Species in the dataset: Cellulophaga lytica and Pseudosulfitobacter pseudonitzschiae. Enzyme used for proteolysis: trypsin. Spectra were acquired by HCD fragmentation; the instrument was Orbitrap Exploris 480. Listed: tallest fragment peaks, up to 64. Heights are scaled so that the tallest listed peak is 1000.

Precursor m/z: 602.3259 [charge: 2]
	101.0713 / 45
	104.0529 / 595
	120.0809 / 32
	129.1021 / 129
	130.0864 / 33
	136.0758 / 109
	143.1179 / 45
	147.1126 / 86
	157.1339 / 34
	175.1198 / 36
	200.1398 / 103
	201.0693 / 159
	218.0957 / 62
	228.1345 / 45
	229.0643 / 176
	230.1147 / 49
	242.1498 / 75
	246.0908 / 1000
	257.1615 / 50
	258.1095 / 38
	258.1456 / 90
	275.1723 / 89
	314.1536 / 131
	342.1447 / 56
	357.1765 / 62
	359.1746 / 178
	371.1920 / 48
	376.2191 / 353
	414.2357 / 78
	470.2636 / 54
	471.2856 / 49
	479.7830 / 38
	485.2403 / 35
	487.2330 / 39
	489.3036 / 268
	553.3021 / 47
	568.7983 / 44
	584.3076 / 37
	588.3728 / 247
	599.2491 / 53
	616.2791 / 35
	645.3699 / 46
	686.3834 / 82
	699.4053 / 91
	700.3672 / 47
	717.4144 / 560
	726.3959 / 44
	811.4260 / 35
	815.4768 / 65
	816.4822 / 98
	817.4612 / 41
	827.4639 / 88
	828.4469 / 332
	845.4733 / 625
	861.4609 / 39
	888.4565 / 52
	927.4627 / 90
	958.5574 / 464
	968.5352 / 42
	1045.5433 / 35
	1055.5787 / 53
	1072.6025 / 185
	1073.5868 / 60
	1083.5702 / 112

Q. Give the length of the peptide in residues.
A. A total of 10 residues.

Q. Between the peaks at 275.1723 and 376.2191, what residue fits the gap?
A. Gap of 101.0468 observed, consistent with residue mass 101.0477 for threonine (T).

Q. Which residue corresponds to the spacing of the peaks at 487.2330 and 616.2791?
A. Measured gap 129.0461 versus residue mass 129.0426: a match to glutamate (E).

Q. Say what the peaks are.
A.
b_2 246.0908
y_7 845.4733
immonium M 104.0529
y_6 717.4144
y_8 958.5574
y_3 376.2191
y_7-NH3 828.4469
y_4 489.3036
y_5 588.3728
y_9 1072.6025
b_3 359.1746
b_2-NH3 229.0643
y_1-H2O 129.1021
NI-CO internal 200.1398
y_6-H2O 699.4053
y_2-NH3 258.1456
y_2 275.1723
y_7-H2O 827.4639
y_1 147.1126
y_7-H2O^2 414.2357
IQ internal 242.1498
QEV internal 357.1765
a_2 218.0957
b_3-NH3 342.1447
IQEV internal 470.2636
y_9-NH3 1055.5787
b_5-NH3 599.2491
y_2-H2O 257.1615
TQ internal 230.1147
IQE internal 371.1920
immonium Q 101.0713
NI internal 228.1345
b_4 487.2330
y_8^2 479.7830
QE internal 258.1095
b_5 616.2791
y_1-NH3 130.0864

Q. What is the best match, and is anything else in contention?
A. MNIQEVLTQK - very high, 99%